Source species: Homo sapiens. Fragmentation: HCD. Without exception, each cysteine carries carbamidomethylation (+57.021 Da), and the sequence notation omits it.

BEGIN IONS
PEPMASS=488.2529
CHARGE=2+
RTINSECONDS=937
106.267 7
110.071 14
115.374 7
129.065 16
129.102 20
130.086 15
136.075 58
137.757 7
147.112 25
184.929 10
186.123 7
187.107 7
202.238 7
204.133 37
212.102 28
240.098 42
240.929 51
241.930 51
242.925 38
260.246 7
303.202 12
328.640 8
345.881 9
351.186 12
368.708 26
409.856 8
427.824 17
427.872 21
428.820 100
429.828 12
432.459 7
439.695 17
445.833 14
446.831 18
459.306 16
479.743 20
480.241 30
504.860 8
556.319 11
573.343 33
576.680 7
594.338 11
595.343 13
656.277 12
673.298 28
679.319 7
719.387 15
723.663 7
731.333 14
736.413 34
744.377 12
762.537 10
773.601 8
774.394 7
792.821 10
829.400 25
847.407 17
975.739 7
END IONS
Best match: [Gln->pyro-Glu]-QQYNRVGK
Certainty: 0.99
Modified residues: cyclisation to pyroglutamate on the N-terminus
Molecular formula: C42H66N14O13
Calculated monoisotopic mass: 974.4934 Da
Protein match: Talin-1 (TLN1, Q9Y490)
Location: 434-441
Measured neutral mass: 974.491 Da
Stretches of unproven order: Q1-Q2
Ions assigned: immonium Y 136.075, b2 240.098, y2 204.133, y6 736.413, y5 573.343, a2 212.102, b5 673.298, y6^2 368.708, y1 147.112, b7 829.400, prec-17^2 479.743, y1-18 129.102, y4 459.306, y6-17 719.387, y1-17 130.086, b5-17 656.277, y3 303.202, y5-17 556.319, b5-17^2 328.640, y2-18 186.123, y2-17 187.107